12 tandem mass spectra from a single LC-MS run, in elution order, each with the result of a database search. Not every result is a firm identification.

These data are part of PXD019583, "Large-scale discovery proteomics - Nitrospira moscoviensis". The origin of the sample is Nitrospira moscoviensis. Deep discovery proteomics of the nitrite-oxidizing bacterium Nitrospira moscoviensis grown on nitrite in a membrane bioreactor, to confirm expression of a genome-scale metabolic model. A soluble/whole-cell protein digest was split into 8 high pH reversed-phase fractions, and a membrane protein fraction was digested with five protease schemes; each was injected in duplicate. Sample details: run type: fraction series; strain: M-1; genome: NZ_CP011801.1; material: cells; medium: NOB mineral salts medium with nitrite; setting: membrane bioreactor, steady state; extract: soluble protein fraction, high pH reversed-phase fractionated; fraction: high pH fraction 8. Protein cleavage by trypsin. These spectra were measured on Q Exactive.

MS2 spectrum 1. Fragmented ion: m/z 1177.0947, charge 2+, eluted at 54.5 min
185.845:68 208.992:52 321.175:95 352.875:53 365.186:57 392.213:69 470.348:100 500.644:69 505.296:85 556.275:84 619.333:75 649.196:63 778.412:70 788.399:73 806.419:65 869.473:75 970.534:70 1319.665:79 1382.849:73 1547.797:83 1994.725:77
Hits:
1. PTKNDHIEVWYTHLNLASSK | good, 90%
Error: -4.8 ppm
From protein: Alginate export domain-containing protein (NITMOv2_4425, A0A0K2GIM6)
Observed mass: 2352.175 Da
Order not shown by the fragments: P1-D5, H6-I7, E8-V9, W10-Y11, H13-L14, S18-K20
Fragment assignments: 321.175 is y(3) | 392.213 is y(4) | 505.296 is y(5) | 556.275 is b(5) | 619.333 is y(6) | 778.412 is a(7) | 788.399 is b(7)-H2O | 806.419 is b(7) | 869.473 is y(8) | 970.534 is y(9) | 1319.665 is y(11) | 1547.797 is y(13)

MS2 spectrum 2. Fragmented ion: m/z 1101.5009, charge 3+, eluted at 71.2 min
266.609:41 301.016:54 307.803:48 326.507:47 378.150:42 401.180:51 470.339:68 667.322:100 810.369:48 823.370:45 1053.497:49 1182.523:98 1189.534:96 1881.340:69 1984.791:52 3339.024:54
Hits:
1. YPSAYLDKPFTQQYASHDHNVGDVMFDR with an M+1 precursor | tentative, 60%
Observed mass: 3301.481 Da (M+1 peak)
Fragment assignments: 401.180 is b(4)-H2O | 667.322 is y(5) | 810.369 is b(7) | 1182.523 is b(20)^2 | 1189.534 is y(10)

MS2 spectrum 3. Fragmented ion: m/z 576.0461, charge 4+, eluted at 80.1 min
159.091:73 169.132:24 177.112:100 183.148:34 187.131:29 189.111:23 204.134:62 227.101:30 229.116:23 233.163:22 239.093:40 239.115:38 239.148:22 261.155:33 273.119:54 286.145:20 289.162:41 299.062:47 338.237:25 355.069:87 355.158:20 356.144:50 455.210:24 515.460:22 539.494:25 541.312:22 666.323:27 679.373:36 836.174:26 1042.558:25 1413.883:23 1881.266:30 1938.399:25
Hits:
1. IDPEEVINPNHPNLTIWGNK with an M+1 precursor | speculative, 35%
Observed mass: 2300.155 Da (M+1 peak)
Fragment assignments: 159.091 is immonium W | 229.116 is b(2) | 261.155 is y(2) | 455.210 is b(4) | 1042.558 is y(9)

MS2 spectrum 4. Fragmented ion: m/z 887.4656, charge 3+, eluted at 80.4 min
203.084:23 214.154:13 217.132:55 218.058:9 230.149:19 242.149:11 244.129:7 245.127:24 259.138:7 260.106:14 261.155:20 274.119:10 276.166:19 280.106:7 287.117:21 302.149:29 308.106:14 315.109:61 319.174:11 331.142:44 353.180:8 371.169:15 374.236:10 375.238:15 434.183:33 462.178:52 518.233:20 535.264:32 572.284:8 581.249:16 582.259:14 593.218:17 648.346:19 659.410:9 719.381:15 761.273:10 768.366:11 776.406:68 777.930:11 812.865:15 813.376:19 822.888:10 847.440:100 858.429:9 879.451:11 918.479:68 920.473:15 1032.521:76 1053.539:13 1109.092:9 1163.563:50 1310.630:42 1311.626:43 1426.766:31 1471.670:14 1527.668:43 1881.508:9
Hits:
1. AMQLGAADFVTKPFTGDHISVVINK with an M+1 precursor | good, 90%
From protein: Sigma-54 dependent transcriptional regulator (NITMOv2_2895, A0A0K2GEB8)
Observed mass: 2659.375 Da (M+1 peak)
Order not shown by the fragments: A1-M2, L4-A6, A7-T11, P13-I19, S20-V22, N24-K25
Fragment assignments: 203.084 is b(2) | 244.129 is y(2)-NH3 | 261.155 is y(2) | 331.142 is b(3) | 374.236 is y(3) | 572.284 is b(6) | 659.410 is y(6) | 777.930 is y(14)^2 | 1426.766 is y(13)

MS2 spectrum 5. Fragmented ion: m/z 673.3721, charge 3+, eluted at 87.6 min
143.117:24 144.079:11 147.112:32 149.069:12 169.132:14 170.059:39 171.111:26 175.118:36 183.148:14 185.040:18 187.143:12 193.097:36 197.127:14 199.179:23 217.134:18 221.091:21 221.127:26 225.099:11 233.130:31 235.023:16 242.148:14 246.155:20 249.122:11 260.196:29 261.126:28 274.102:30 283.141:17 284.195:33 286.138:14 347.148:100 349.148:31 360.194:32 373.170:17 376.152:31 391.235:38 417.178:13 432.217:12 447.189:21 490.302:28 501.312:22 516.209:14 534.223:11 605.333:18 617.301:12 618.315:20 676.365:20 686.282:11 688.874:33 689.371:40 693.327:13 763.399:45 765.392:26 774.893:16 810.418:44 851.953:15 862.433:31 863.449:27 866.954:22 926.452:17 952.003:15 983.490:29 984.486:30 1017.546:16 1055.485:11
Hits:
1. IGLIAGN(+0.98)GRFPIIFADNAR with an M+2 precursor | speculative, 35%
Observed mass: 2017.094 Da (M+2 peak)
Fragment assignments: 143.117 is a(2) | 171.111 is b(2) | 175.118 is y(1) | 242.148 is internal IAG | 246.155 is y(2) | 284.195 is b(3) | 360.194 is y(3) | 688.874 is y(12)^2 | 689.371 is y(12)^2+i | 693.327 is y(6) | 774.893 is y(14)^2 | 810.418 is y(15)^2 | 866.954 is y(16)^2 | 952.003 is y(18)^2

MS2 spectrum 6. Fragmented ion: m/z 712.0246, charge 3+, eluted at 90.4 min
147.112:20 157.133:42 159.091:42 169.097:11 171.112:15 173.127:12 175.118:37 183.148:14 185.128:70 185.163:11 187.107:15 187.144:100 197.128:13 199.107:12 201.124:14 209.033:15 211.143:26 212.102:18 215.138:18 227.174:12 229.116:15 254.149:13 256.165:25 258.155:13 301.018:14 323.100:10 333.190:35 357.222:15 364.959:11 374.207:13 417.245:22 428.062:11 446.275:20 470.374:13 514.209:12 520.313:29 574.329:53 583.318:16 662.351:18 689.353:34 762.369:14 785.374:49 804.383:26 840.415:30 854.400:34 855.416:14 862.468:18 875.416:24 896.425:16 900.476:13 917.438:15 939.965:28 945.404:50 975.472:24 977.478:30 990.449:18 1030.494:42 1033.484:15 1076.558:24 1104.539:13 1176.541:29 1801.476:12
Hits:
1. TRVPESDC(+57.02)IVDSLTDIWK | good, 90%
Error: +5.0 ppm
Observed mass: 2133.052 Da
Order not shown by the fragments: T1-R2, P4-E5, S6-D7, S12-L13, T14-D15
Fragment assignments: 147.112 is y(1) | 159.091 is immonium W | 258.155 is b(2) | 333.190 is y(2) | 357.222 is b(3) | 446.275 is y(3) | 583.318 is b(5) | 662.351 is y(5) | 785.374 is b(7) | 862.468 is y(7) | 945.404 is b(8) | 977.478 is y(8) | 1076.558 is y(9)

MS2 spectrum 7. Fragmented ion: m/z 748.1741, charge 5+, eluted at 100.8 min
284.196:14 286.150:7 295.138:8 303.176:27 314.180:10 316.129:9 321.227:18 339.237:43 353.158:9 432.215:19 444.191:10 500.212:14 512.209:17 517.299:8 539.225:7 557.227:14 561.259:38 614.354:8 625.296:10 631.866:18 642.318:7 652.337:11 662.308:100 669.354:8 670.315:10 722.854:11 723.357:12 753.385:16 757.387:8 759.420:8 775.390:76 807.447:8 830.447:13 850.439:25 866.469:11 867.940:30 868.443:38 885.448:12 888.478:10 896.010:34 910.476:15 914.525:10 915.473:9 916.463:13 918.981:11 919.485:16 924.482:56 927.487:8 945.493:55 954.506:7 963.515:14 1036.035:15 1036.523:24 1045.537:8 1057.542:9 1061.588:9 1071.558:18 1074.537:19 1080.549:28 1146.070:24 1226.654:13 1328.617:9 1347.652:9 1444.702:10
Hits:
1. KPIPGQNDLFETVTHGLPGSAMPSWEGILTEEQR with an M+2 precursor | good, 90%
From protein: Putative Nitrite oxidoreductase, cytochrome c containing membrane subunit (NITMOv2_3640, A0A0K2GHE3)
Observed mass: 3735.834 Da (M+2 peak)
Order not shown by the fragments: K1-I3, P4-D8, F10-G16, P18-A21, S24-W25, Q33-R34
Fragment assignments: 284.196 is internal GIL | 286.150 is y(2)-NH3 | 303.176 is y(2) | 316.129 is internal WE | 321.227 is b(3)-H2O | 339.237 is b(3) | 432.215 is y(3) | 444.191 is internal PGSAM | 500.212 is internal PSWE | 512.209 is internal PGQND | 561.259 is y(4) | 662.308 is y(5) | 670.315 is internal PSWEGI | 722.854 is y(12)^2 | 723.357 is y(12)^2+i | 757.387 is y(6)-H2O | 775.390 is y(6) | 850.439 is b(8) | 867.940 is b(16)^2 | 868.443 is b(16)^2+i | 888.478 is y(7) | 915.473 is b(17)-H2O^2 | 924.482 is b(17)^2 | 927.487 is y(8)-H2O | 945.493 is y(8) | 963.515 is b(9) | 1036.035 is b(20)-H2O^2 | 1036.523 is b(20)-NH3^2 | 1071.558 is b(21)-H2O^2 | 1074.537 is y(9) | 1080.549 is b(21)^2 | 1146.070 is b(22)^2 | 1347.652 is y(11) | 1444.702 is y(12)

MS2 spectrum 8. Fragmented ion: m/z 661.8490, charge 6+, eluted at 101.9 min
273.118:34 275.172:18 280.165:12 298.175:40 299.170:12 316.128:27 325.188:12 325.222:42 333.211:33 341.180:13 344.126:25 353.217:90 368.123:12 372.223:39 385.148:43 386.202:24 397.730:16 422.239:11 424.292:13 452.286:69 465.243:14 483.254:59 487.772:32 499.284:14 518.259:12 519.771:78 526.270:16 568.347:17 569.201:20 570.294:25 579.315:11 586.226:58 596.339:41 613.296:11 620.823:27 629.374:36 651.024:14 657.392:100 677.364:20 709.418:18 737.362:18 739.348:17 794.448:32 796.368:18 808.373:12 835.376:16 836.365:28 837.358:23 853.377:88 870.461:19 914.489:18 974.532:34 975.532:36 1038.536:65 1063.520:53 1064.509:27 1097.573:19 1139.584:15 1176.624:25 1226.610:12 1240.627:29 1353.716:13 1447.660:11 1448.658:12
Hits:
1. GPIPMDGANPIWESVPGVVVPLSGQLITTPM(+15.99)HPNISVK with an M+2 precursor | tentative, 45%
2. GPIPMDGANPIWESVPGVVVPLSGQ(+0.98)LITTPM(+15.99)HPNISVK with an M+1 precursor | tentative, 45%
Either deamidation, or the instrument picked a heavier isotope.
From protein: Putative Nitrite oxidoreductase, membrane subunit (NITMOv2_3624, A0A0K2GGE5)
Observed mass: 3965.050 Da (M+2 peak)
Fragment assignments (first sequence): 273.118 is internal SGQ | 280.165 is internal PLS-H2O | 298.175 is internal PLS | 299.170 is internal GQL | 325.188 is internal NPI | 333.211 is y(3) | 341.180 is internal SVPG | 344.126 is internal PMD | 353.217 is internal VPGV | 386.202 is internal LSGQ | 397.730 is y(7)^2 | 452.286 is internal PGVVV | 483.254 is internal PLSGQ | 487.772 is y(9)-CH4SO^2 | 519.771 is y(9)^2 | 570.294 is y(10)^2 | 586.226 is internal PMDGAN | 596.339 is internal PLSGQL | 613.296 is internal PIWES | 620.823 is y(11)^2 | 657.392 is y(6) | 677.364 is y(12)^2 | 739.348 is b(8) | 794.448 is y(7) | 835.376 is b(9)-H2O | 836.365 is b(9)-NH3 | 853.377 is b(9) | 974.532 is y(9)-CH4SO | 975.532 is y(9)-CH4SO+i | 1038.536 is y(9) | 1063.520 is b(11) | 1139.584 is y(10) | 1240.627 is y(11) | 1353.716 is y(12) | 1447.660 is b(14)-H2O | 1448.658 is b(14)-NH3

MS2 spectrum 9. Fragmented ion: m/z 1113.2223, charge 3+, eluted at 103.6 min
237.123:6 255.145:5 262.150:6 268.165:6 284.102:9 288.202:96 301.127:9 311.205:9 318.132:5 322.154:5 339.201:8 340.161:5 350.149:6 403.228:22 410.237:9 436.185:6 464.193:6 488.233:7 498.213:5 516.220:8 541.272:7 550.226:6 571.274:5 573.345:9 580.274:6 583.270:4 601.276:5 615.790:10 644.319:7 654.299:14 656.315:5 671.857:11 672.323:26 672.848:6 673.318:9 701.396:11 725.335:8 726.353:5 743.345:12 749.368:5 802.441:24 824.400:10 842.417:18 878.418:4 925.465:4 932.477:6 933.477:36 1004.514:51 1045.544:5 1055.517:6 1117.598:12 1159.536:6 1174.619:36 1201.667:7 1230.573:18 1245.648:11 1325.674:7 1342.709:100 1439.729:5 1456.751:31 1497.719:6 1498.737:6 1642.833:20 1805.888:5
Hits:
1. AAGMGGAGVAVTTDALATYW(+15.99)NPAGLAMTQAVDIR with an M+1 precursor | good, 90%
From protein: PorV/PorQ family protein (NITMOv2_2288, A0A0K2GCV8)
Observed mass: 3336.645 Da (M+1 peak)
Order not shown by the fragments: A1-A7, G8-A10, T12-D14, L16-W20, Q29-V31, I33-R34
Fragment assignments: 288.202 is y(2) | 339.201 is internal PAGL | 340.161 is internal NPAG | 403.228 is y(3) | 410.237 is internal PAGLA | 498.213 is b(7)-H2O | 516.220 is b(7) | 654.299 is b(9)-H2O | 671.857 is y(13)^2 | 701.396 is y(6) | 725.335 is b(10)-H2O | 743.345 is b(10) | 802.441 is y(7) | 824.400 is b(11)-H2O | 842.417 is b(11) | 933.477 is y(8) | 1004.514 is y(9) | 1117.598 is y(10) | 1159.536 is b(14) | 1174.619 is y(11) | 1230.573 is b(15) | 1245.648 is y(12) | 1342.709 is y(13) | 1439.729 is y(14)-NH3 | 1456.751 is y(14) | 1497.719 is b(18)-H2O

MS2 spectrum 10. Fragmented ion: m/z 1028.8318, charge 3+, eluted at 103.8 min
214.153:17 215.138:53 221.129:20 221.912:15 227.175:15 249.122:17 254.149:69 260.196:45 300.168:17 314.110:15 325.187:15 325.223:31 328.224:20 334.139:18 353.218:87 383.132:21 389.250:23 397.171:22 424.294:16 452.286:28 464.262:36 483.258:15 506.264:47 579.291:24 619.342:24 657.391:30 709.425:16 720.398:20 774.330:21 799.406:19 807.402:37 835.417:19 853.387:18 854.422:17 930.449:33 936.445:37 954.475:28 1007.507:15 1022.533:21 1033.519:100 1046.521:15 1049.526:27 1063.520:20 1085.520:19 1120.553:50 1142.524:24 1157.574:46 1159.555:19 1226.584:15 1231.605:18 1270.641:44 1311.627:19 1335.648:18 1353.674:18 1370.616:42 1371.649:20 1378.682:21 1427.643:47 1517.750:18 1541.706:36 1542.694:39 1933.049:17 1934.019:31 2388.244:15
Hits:
1. GSFSGLLHMVQITFDNSQSPTDTIMDIK with an M+2 precursor | good, 90%
From protein: Putative (Glutamate-ammonia-ligase) adenylyltransferase, subunit A (Modular protein) (NITMOv2_1289, A0A0K2GAU2)
Observed mass: 3083.474 Da (M+2 peak)
Order not shown by the fragments: G1-H8, V10-Q11, T13-N16, S17-Q18, P20-T21, M25-D26, I27-K28
Fragment assignments: 260.196 is y(2) | 506.264 is y(4) | 579.291 is b(11)^2 | 619.342 is y(5) | 720.398 is y(6) | 799.406 is b(8) | 835.417 is y(7) | 930.449 is b(9) | 1033.519 is y(9) | 1120.553 is y(10) | 1142.524 is y(20)^2 | 1157.574 is b(11) | 1231.605 is y(11)-NH3 | 1270.641 is b(12) | 1335.648 is y(12) | 1353.674 is b(13)-H2O

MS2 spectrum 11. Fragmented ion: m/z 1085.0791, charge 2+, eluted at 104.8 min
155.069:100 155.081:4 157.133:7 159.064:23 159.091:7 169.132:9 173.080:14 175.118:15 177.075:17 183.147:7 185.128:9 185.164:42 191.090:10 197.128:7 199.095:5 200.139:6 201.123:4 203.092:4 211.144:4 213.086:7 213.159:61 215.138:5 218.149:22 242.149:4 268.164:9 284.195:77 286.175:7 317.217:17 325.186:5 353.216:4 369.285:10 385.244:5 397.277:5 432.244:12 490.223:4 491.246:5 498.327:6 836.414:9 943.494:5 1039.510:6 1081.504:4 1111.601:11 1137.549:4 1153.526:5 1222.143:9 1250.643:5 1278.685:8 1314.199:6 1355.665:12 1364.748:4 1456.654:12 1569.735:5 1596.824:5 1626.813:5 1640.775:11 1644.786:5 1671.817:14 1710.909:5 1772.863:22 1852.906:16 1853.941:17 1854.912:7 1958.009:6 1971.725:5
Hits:
1. VIAITGGSDMIGILNFLDVAK with a sodium ion in place of a proton (+21.982 Da) (unlocalised) | good, 90%
From protein: Signal transduction response regulator, receiver domain (NITMOv2_0172, A0A0K2G7M4)
Observed mass: 2168.144 Da
Fragment assignments: 185.164 is a(2) | 200.139 is y(2)-H2O | 201.123 is y(2)-NH3 | 213.159 is b(2) | 218.149 is y(2) | 268.164 is internal AIT-H2O | 284.195 is b(3) | 286.175 is internal AIT | 317.217 is y(3) | 369.285 is a(4) | 397.277 is b(4) | 432.244 is y(4) | 498.327 is b(5) | 836.414 is b(9) | 943.494 is y(18)^2 | 1137.549 is b(12) | 1250.643 is b(13) | 1596.824 is y(15)-H2O | 1671.817 is y(16) | 1772.863 is y(17)

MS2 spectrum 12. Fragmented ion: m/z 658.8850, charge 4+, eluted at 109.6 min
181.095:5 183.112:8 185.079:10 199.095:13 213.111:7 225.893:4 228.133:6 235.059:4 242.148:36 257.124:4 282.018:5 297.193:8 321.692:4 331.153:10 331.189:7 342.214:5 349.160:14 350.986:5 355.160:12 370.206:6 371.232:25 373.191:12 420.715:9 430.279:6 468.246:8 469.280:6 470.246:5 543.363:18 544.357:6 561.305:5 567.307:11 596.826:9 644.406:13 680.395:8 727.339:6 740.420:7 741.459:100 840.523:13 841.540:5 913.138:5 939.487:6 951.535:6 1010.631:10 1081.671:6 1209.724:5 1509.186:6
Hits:
1. VAAMPGAELVISAIVGAAGLVPTLAAIR with an M+1 precursor | good, 90%
From protein: 1-deoxy-D-xylulose 5-phosphate reductoisomerase (dxr, A0A0K2GA35)
Observed mass: 2631.511 Da (M+1 peak)
Order not shown by the fragments: V1-A3, G6-E8, L9-V10, I11-V15, G16-A17, G19-L20, A25-R28
Fragment assignments: 228.133 is internal VGA | 242.148 is b(3) | 257.124 is internal GAAG | 342.214 is y(3)-NH3 | 355.160 is internal PGAE | 371.232 is y(7)^2 | 373.191 is b(4) | 430.279 is y(4) | 468.246 is internal PGAEL | 470.246 is b(5) | 543.363 is y(5) | 644.406 is y(6) | 727.339 is b(8) | 741.459 is y(7) | 840.523 is y(8) | 939.487 is b(10) | 1010.631 is y(10) | 1081.671 is y(11) | 1209.724 is y(13)